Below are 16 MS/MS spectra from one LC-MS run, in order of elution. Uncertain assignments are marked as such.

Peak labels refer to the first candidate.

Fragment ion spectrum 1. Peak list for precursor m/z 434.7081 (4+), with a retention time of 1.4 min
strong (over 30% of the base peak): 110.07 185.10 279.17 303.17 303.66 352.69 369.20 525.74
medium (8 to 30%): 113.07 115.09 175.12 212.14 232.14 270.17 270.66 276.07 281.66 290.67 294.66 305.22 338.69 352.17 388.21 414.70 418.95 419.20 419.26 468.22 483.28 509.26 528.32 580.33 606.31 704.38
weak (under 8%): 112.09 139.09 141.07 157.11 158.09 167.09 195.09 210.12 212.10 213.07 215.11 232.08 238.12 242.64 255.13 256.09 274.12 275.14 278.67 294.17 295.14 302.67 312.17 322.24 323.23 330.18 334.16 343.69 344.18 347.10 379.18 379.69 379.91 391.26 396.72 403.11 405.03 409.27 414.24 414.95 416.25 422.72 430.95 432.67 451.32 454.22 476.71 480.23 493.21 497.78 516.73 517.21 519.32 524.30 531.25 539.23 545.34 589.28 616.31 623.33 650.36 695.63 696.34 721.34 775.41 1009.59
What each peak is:
- 175.12: y1+ +R
- 232.14: y2+ +G
- 369.20: y3+ +H
- 185.10: y3++
- 419.26: b1+ +(tmtpro)-N
- 157.11: y1-H2O+
- 158.09: y1-NH3+
- 215.11: y2-NH3+
- 352.17: y3-NH3+
- 775.41: b5-CH4SO+
- 391.26: a1+
- 274.12: internal MAA
- 347.10: internal AC(cam)D
- 110.07: imm H
- 112.09: imm R-NH3
- 305.22: intact tag
Ranked matches:
  (tmtpro)-NM(ox)MAAC(cam)DPRHGR - tentative, 45%
  (tmtpro)-NMM(ox)AAC(cam)DPRHGR - tentative, 45%

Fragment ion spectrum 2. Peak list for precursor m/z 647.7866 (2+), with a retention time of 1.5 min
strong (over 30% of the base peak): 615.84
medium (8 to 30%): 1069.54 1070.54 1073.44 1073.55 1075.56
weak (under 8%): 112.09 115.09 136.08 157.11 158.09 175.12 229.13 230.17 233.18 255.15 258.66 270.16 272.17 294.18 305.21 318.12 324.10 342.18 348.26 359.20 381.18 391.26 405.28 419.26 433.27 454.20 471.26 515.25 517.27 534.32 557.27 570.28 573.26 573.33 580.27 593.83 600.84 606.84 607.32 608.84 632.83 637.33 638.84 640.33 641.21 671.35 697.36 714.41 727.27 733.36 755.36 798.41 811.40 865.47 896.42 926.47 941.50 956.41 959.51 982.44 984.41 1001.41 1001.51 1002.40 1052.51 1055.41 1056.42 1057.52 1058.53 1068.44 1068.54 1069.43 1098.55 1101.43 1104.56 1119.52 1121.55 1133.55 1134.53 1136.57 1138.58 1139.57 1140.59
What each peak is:
- 175.12: y1+ +R
- 419.26: b1+ +(tmtpro)-N
- 637.33: b3+ +M(ox)A
- 157.11: y1-H2O+
- 158.09: y1-NH3+
- 318.12: y2-NH3+
- 641.21: y4-NH3+
- 573.33: b3-CH4SO+
- 733.36: b4-CH4SO+
- 896.42: b5-CH4SO+
- 391.26: a1+
- 112.09: imm R-NH3
- 136.08: imm Y
- 305.21: intact tag
Ranked matches:
  (tmtpro)-NM(ox)AC(cam)YC(cam)R - fairly confident, 90%

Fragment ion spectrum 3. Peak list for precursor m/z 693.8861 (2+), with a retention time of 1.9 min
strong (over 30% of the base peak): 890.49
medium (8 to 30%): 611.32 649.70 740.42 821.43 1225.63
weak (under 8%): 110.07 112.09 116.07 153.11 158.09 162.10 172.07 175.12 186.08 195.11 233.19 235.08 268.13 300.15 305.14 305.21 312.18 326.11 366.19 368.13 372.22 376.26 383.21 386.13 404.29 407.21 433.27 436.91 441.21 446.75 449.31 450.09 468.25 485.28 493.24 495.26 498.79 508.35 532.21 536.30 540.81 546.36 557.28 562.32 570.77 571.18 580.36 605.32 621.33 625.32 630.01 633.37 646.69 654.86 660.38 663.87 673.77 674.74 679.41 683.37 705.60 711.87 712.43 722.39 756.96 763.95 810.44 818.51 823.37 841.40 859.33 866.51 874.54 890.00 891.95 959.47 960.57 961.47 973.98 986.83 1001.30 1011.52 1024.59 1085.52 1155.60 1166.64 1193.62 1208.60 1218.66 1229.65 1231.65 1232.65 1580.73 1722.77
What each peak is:
- 175.12: y1+ +R
- 312.18: y2+ +H
- 383.21: y3+ +A
- 611.32: y5+ +VE
- 1011.52: y9+
- 376.26: b1+ +(tmtpro)-A
- 158.09: y1-NH3+
- 366.19: y3-NH3+
- 441.21: y8-NH3++
- 110.07: imm H
- 112.09: imm R-NH3
- 305.21: intact tag
Ranked matches:
  (tmtpro)-ALTGEVEAHR - fairly confident, 90%

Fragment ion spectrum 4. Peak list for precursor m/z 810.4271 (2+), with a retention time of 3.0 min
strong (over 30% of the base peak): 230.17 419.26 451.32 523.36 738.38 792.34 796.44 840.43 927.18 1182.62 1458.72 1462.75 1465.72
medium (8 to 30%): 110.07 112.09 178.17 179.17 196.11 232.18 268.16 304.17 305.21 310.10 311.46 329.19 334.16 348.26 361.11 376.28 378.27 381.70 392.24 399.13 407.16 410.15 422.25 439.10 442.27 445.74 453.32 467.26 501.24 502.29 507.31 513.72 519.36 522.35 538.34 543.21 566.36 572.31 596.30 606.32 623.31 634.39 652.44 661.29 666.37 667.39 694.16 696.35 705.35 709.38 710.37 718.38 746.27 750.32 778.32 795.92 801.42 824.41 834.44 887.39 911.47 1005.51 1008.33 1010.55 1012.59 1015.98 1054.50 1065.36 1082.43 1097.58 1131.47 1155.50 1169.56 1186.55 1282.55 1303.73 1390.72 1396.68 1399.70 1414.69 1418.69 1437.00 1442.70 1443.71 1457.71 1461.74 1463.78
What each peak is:
- 451.32: y1+ +K(tmtpro)
- 566.36: y2+ +D
- 667.39: y3+ +T
- 796.44: y4+ +E
- 911.47: y5+ +D
- 1010.55: y6+ +V
- 1097.58: y7+ +S
- 392.24: b1+ +(tmtpro)-S
- 709.38: b4+ +MSV
- 824.41: b5+ +D
- 1054.50: b7+ +ET
- 801.42: precursor-H2O++
- 305.21: intact tag
Ranked matches:
  (tmtpro)-SMSVDETDK(tmtpro) - fairly confident, 90%

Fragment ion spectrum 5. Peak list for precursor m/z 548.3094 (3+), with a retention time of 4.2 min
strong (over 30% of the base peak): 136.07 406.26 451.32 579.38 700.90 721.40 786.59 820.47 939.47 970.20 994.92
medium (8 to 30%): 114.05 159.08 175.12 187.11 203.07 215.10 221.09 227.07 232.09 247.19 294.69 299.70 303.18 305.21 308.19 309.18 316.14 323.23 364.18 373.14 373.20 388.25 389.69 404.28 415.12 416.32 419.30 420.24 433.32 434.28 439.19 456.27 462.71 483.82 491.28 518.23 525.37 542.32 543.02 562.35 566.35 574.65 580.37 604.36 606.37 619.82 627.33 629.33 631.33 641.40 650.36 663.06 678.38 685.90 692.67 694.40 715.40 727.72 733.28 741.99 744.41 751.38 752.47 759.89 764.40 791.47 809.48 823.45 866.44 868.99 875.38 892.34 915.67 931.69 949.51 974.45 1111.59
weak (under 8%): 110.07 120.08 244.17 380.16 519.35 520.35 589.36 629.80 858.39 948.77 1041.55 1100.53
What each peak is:
- 451.32: y1+ +K(tmtpro)
- 579.38: y2+ +Q
- 694.40: y3+ +D
- 823.45: y4+ +E
- 406.26: b1+ +(tmtpro)-T
- 519.35: b2+ +L
- 606.37: b3+ +S
- 721.40: b4+ +D
- 820.47: b5+ +V
- 949.51: b6+ +E
- 562.35: y2-NH3+
- 305.21: intact tag
Ranked matches:
  (tmtpro)-TLSDVEDQK(tmtpro) - confident, 99%

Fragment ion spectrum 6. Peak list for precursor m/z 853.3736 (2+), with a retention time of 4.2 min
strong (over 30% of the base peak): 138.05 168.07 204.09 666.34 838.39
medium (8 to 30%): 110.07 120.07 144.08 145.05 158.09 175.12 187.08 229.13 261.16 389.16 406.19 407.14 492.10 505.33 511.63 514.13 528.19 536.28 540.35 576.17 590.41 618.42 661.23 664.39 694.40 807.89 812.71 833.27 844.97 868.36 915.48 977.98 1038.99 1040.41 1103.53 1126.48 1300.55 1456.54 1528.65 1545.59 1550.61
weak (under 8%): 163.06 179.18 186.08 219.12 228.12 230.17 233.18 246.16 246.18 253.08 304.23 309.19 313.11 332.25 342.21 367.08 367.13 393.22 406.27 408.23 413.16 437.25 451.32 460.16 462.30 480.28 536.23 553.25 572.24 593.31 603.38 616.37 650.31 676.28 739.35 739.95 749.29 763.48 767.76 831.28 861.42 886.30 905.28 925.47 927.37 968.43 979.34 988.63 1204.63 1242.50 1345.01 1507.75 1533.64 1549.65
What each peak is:
- 175.12: y1+ +R
- 246.16: y2+ +A
- 406.19: y3+ +C(cam)
- 553.25: y4+ +F
- 666.34: y5+ +L
- 838.39: y7+ +GD
- 536.28: b2+ +(tmtpro)-C(cam)A
- 593.31: b3+ +G
- 868.36: b5+ +C(cam)D
- 1040.41: b7+ +GD
- 1300.55: b9+ +LF
- 158.09: y1-NH3+
- 229.13: y2-NH3+
- 389.16: y3-NH3+
- 536.23: y4-NH3+
- 437.25: a1+
Ranked matches:
  (tmtpro)-C(cam)AGC(cam)DGDLFC(cam)AR - confident, 99%

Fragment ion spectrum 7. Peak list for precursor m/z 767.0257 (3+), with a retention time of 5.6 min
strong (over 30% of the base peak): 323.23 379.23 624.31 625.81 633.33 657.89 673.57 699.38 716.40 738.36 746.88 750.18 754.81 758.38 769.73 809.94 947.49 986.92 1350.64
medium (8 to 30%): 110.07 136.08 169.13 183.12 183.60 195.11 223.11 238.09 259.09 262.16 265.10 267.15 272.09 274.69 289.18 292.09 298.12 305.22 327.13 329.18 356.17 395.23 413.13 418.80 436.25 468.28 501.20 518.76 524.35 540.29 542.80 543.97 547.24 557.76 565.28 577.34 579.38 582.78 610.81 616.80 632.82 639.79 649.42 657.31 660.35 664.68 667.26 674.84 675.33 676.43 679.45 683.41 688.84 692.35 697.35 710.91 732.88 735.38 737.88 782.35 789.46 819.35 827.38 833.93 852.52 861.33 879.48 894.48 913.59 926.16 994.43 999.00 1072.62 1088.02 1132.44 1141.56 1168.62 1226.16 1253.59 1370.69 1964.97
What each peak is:
- 547.24: y5+
- 468.28: b1+ +(tmtpro)-Y
- 789.46: b4+ +HAL
- 395.23: b4++
- 518.76: b6++ +C(cam)S
- 582.78: b7++ +Q
- 633.33: b8++ +T
- 697.35: b9++ +Q
- 746.88: b10++ +V
- 259.09: y2-H2O+
- 624.31: b8-H2O++
- 688.84: b9-NH3++
- 737.88: b10-H2O++
- 738.36: b10-NH3++
- 577.34: a2+
- 110.07: imm H
- 136.08: imm Y
Ranked matches:
  (tmtpro)-YHALC(cam)SQTQVMEVGNEE - confident, 99%

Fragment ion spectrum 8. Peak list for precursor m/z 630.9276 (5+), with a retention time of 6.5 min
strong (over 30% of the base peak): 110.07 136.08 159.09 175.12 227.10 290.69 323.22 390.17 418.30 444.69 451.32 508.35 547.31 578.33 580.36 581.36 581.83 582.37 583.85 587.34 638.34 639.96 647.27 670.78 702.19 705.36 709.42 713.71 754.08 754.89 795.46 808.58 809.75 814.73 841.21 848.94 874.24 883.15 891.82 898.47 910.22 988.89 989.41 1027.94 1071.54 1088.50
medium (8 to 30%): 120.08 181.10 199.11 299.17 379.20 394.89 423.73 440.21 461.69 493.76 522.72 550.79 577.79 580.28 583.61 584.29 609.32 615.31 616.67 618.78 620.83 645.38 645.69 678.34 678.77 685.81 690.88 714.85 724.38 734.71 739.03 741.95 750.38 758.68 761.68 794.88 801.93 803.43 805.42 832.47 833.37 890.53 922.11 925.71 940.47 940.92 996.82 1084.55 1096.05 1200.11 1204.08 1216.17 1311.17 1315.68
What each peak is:
- 451.32: y1+ +K(tmtpro)
- 754.89: y10++
- 805.42: y11++ +T
- 848.94: y12++ +S
- 898.47: y13++ +V
- 814.73: y18+++
- 418.30: b1+ +(tmtpro)-L
- 581.36: b2+ +Y
- 709.42: b3+ +Q
- 136.08: imm Y
Ranked matches:
  (tmtpro)-LYQPEYQEVSTEEQREEISGK(tmtpro) - fairly confident, 90%

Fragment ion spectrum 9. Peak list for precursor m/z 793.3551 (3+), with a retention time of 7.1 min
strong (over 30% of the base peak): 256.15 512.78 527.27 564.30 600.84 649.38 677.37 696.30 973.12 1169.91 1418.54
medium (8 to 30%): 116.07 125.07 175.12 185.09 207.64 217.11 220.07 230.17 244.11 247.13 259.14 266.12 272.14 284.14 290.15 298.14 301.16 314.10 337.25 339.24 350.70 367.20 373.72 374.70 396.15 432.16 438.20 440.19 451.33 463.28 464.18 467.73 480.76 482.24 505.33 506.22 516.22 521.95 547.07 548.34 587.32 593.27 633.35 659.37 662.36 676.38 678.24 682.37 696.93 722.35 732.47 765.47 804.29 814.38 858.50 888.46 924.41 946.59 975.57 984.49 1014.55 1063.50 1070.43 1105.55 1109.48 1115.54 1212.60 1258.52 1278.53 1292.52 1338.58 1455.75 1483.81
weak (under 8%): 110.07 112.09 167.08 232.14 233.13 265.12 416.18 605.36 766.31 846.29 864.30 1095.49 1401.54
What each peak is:
- 175.12: y1+ +R
- 290.15: y2+ +D
- 506.22: y4+ +TD
- 1070.43: y9+
- 1258.52: y11+ +ST
- 1418.54: y12+ +C(cam)
- 564.30: b3+ +(tmtpro)-SDG
- 677.37: b4+ +L
- 272.14: y2-H2O+
- 766.31: y6-H2O+
- 1401.54: y12-NH3+
- 659.37: b4-H2O+
- 649.38: a4+
- 112.09: imm R-NH3
Ranked matches:
  (tmtpro)-SDGLPWC(cam)STTANYDTDDR - fairly confident, 90%

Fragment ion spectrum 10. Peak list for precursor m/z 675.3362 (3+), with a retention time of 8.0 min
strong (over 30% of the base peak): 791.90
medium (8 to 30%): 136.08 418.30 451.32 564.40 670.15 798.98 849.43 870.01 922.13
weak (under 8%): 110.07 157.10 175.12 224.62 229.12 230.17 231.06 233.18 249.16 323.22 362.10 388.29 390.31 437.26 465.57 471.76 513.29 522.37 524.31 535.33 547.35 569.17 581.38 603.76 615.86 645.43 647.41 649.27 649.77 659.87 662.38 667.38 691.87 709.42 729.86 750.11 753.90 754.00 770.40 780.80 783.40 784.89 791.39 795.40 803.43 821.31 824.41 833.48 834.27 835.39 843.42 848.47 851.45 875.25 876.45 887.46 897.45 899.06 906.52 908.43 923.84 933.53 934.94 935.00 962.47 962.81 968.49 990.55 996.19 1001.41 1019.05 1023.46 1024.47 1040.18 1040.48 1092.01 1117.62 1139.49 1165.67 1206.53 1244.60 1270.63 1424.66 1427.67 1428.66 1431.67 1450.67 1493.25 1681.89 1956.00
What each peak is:
- 451.32: y1+ +K(tmtpro)
- 564.40: y2+ +L
- 418.30: b1+ +(tmtpro)-I
- 547.35: b2+ +E
- 662.38: b3+ +D
- 908.43: b5+ +MD
- 1023.46: b6+ +D
- 136.08: imm Y
- 1024.47: b6+ isotope
Ranked matches:
  (tmtpro)-IEDMDDNC(cam)YLK(tmtpro) - fairly confident, 90%

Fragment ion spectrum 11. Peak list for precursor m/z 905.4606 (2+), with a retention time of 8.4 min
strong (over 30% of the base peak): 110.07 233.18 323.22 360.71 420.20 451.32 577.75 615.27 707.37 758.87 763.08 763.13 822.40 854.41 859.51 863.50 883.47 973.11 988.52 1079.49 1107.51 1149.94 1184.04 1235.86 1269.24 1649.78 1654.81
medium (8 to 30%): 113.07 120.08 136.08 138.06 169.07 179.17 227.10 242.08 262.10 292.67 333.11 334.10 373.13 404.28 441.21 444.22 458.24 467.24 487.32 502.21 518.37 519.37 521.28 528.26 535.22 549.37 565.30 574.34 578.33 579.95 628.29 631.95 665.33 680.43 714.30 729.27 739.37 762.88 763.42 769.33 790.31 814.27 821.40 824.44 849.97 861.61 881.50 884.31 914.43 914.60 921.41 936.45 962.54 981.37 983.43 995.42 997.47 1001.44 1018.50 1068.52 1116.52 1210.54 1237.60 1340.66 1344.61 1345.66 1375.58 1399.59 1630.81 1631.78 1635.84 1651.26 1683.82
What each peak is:
- 988.52: y8+
- 1345.66: y11+ +LED
- 578.33: b2+ +(tmtpro)-C(cam)L
- 707.37: b3+ +E
- 822.40: b4+ +D
- 1079.49: b6+ +EQ
- 1210.54: b7+ +M
Ranked matches:
  (tmtpro)-C(cam)LEDEQMLQAIR - fairly confident, 90%

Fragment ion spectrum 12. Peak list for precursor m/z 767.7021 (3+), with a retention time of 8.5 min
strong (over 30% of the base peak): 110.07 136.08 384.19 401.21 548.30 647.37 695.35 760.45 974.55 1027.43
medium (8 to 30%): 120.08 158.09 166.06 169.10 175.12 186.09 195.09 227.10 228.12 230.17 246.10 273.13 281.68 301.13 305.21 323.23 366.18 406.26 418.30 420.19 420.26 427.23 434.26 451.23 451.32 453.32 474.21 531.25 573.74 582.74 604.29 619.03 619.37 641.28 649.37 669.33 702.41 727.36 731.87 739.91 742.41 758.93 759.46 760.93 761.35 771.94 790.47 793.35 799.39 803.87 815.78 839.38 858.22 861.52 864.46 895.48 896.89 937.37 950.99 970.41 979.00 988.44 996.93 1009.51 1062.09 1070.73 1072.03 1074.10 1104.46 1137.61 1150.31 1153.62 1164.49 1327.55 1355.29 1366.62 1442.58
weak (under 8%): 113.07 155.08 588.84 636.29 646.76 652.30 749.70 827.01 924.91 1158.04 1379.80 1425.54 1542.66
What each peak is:
- 175.12: y1+ +R
- 401.21: y3+ +PE
- 695.35: y5+ +FF
- 970.41: y7+ +C(cam)D
- 1027.43: y8+ +G
- 1164.49: y9+ +H
- 582.74: y9++
- 1327.55: y10+ +Y
- 1442.58: y11+ +D
- 434.26: b1+ +(tmtpro)-E
- 548.30: b3+ +GG
- 647.37: b4+ +V
- 760.45: b5+ +I
- 974.55: b7+ +VD
- 1137.61: b8+ +Y
- 803.87: b12++
- 158.09: y1-NH3+
- 384.19: y3-NH3+
- 531.25: y4-NH3+
- 793.35: y6-NH3+
- 573.74: y9-H2O++
- 1425.54: y11-NH3+
- 896.89: y15-H2O++
- 406.26: a1+
- 619.37: a4+
- 195.09: internal HG
- 227.10: internal PE
- 273.13: internal YH-CO
- 301.13: internal YH
- 110.07: imm H
- 120.08: imm F
- 136.08: imm Y
- 305.21: intact tag
Ranked matches:
  (tmtpro)-EGGVIVDYHGC(cam)DFFPER - confident, 99%

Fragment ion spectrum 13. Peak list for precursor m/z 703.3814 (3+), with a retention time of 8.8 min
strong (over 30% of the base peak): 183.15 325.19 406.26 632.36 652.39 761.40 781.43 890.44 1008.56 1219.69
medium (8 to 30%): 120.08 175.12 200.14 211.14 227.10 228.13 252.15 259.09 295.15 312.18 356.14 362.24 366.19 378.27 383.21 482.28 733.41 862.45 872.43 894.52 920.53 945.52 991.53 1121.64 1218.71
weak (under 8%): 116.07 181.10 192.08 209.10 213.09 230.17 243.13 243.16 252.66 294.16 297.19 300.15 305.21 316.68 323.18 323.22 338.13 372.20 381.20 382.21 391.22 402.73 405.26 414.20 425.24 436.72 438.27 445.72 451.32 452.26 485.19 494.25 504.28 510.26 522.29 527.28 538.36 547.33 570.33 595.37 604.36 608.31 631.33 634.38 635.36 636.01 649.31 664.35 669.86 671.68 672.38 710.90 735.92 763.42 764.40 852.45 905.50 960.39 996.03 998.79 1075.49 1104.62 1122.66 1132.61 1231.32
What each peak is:
- 175.12: y1+ +R
- 312.18: y2+ +H
- 383.21: y3+ +A
- 482.28: y4+ +V
- 595.37: y5+ +L
- 652.39: y6+ +G
- 781.43: y7+ +E
- 391.22: y7++
- 894.52: y8+ +L
- 1008.56: y9+ +N
- 1121.64: y10+ +L
- 406.26: b1+ +(tmtpro)-T
- 632.36: b3+ +PE
- 761.40: b4+ +E
- 890.44: b5+ +E
- 295.15: y2-NH3+
- 366.19: y3-NH3+
- 635.36: y6-NH3+
- 763.42: y7-H2O+
- 764.40: y7-NH3+
- 382.21: y7-H2O++
- 991.53: y9-NH3+
- 1104.62: y10-NH3+
- 872.43: b5-H2O+
- 378.27: a1+
- 604.36: a3+
- 862.45: a5+
- 183.15: internal PL-CO
- 200.14: internal LN-CO
- 209.10: internal AH
- 211.14: internal PL
- 227.10: internal PE
- 228.13: internal LN
- 243.13: internal LE
- 259.09: internal EE
- 300.15: internal LEG
- 325.19: internal PLN
- 338.13: internal PEE-H2O
- 356.14: internal PEE
- 414.20: internal NLEG
- 438.27: internal PLNL
- 485.19: internal PEEE
- 305.21: intact tag
Ranked matches:
  (tmtpro)-TPEEEPLNLEGLVAHR - confident, 99%

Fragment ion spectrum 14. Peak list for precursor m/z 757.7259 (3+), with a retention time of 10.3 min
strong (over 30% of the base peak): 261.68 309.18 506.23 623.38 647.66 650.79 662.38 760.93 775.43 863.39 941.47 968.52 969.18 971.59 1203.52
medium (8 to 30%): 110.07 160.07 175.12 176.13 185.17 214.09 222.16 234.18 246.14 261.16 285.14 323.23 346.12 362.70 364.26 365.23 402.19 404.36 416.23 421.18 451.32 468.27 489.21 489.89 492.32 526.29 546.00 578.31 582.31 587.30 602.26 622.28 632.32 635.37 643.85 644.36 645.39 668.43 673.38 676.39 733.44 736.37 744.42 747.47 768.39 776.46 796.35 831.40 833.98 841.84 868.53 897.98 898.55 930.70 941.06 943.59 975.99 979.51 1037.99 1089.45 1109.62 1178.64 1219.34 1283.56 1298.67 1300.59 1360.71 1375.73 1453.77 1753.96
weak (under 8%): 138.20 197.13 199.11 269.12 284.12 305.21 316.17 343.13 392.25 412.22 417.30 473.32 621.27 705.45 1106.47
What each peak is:
- 175.12: y1+ +R
- 621.27: y5+
- 863.39: y7+ +LE
- 1106.47: y9+ +DQ
- 1203.52: y10+ +P
- 602.26: y10++
- 1300.59: y11+ +P
- 650.79: y11++
- 662.38: b4+
- 971.59: b7+ +IPV
- 489.21: y4-NH3+
- 1089.45: y9-NH3+
- 1283.56: y11-NH3+
- 644.36: b4-H2O+
- 364.26: a1+
- 305.21: intact tag
Ranked matches:
  (tmtpro)-SVNGIPVPPDQLEDMAER - fairly confident, 90%

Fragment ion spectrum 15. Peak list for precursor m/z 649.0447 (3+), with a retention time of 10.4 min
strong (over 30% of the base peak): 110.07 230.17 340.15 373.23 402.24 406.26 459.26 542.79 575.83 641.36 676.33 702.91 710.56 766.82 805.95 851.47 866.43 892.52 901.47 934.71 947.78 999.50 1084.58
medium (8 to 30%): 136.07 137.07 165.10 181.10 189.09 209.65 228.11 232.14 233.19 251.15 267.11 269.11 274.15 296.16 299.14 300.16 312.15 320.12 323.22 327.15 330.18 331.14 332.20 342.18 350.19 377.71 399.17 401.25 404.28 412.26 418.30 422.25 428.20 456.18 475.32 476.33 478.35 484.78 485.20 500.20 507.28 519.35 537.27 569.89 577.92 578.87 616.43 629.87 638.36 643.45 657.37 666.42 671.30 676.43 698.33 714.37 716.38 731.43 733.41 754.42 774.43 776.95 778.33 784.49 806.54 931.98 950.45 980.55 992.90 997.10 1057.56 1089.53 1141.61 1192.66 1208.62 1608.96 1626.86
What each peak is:
- 784.49: y4+
- 406.26: b1+ +(tmtpro)-T
- 519.35: b2+ +L
- 666.42: b3+ +F
- 402.24: b4++ +H
- 459.26: b5++ +N
- 110.07: imm H
- 136.07: imm Y
Ranked matches:
  (tmtpro)-TLFHNPFYIGK(tmtpro) - fairly confident, 90%

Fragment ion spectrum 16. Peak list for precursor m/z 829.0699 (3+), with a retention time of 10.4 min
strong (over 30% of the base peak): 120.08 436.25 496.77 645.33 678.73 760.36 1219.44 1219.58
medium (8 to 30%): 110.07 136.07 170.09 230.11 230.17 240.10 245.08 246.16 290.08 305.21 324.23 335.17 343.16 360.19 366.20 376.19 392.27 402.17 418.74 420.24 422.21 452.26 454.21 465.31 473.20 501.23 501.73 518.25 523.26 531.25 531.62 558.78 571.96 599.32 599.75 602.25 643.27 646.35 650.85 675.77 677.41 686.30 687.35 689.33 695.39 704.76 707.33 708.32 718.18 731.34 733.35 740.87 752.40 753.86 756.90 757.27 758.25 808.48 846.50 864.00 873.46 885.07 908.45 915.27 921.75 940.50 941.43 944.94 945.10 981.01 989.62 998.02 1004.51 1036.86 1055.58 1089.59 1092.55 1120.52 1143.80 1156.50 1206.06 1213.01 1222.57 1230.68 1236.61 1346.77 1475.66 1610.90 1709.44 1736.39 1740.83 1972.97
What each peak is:
- 246.16: y2+ +AR
- 645.33: y6+
- 760.36: y7+ +D
- 436.25: b1+ +(tmtpro)-M
- 908.45: b5+
- 120.08: imm F
- 136.07: imm Y
- 305.21: intact tag
Ranked matches:
  (tmtpro)-MPPYDEQTQAFIDAAQEAR - fairly confident, 90%

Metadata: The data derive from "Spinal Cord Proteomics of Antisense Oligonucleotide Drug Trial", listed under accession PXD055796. Sample species: Homo sapiens. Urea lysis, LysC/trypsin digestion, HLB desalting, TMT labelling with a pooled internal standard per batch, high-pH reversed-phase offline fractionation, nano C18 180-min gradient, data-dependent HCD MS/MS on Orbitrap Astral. Experimental condition: run type: fraction series; material: spinal cord tissue; extract: high-pH reversed-phase peptide fraction; fraction: 55. Digestion: trypsin. MS2 spectra: HCD, acquired on Orbitrap Astral.